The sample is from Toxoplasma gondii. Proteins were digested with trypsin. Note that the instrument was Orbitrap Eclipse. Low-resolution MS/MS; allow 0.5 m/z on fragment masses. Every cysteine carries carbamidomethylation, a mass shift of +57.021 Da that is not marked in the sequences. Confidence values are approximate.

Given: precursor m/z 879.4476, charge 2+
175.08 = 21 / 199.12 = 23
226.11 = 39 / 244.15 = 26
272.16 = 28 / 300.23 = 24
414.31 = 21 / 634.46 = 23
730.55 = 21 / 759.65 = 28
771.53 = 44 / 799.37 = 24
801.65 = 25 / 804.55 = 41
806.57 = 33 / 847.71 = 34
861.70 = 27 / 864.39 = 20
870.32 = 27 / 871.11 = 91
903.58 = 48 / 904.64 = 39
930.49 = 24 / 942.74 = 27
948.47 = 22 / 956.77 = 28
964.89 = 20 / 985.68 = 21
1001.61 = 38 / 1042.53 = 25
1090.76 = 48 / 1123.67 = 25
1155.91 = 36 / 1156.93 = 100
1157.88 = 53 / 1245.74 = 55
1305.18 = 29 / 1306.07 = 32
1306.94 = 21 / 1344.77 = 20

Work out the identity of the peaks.
1245.74 = y11, 1001.61 = y9, 272.16 = a2 or y2-NH3, 870.32 = precursor-H2O++, 801.65 = y7, 930.49 = y8, 300.23 = b2, 730.55 = y6, 175.08 = y1, 414.31 = b3, 1344.77 = y12

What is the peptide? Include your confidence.
  LWNVDEAEAAEIKNR, probability 99%

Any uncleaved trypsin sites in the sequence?
Yes: after K13 (1 in all).